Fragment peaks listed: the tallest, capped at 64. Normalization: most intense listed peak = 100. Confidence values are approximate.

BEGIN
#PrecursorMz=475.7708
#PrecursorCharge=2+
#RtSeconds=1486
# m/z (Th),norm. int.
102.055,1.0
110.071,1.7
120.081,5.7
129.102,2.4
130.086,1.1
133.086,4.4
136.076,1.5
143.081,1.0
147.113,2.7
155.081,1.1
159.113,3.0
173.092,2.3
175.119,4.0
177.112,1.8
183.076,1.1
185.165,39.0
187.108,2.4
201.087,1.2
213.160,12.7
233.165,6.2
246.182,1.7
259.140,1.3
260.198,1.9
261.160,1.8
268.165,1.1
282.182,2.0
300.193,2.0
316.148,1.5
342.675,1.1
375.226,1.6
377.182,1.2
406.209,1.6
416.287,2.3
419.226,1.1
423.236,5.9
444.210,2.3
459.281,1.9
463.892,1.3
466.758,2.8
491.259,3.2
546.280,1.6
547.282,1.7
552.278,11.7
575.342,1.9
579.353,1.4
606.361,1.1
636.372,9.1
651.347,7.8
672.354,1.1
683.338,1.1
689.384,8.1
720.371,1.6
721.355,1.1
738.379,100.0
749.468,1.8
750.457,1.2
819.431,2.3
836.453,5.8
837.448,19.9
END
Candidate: IVSVEFTR 0.99
Elemental formula: C43H71N11O13 | Theoretical neutral mass: 949.5233 Da | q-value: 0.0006 | Taxon: Cellulophaga lytica | Order not shown by the fragments: F6-T7
Explained peaks: 102.055 E immonium; 120.081 F immonium; 159.113 internal VS-CO; 175.119 y1; 185.165 a2; 187.108 internal VS; 213.160 b2; 259.140 y2-NH3; 282.182 b3-H2O; 300.193 b3; 316.148 internal SVE; 406.209 y3-NH3; 419.226 y7²⁺; 423.236 y3; 552.278 y4; 651.347 y5; 720.371 y6-H2O; 721.355 y6-NH3; 738.379 y6; 819.431 y7-H2O; 837.448 y7

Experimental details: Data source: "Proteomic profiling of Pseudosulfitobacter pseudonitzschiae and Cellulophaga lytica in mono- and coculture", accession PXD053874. Species listed for the study: Cellulophaga lytica and Pseudosulfitobacter pseudonitzschiae. Conditions of this sample: material: cells from agar colonies; medium: RMAR agar (1.2% agar). The proteins underwent trypsin digestion. Fragmentation by HCD; spectra measured on Orbitrap Exploris 480.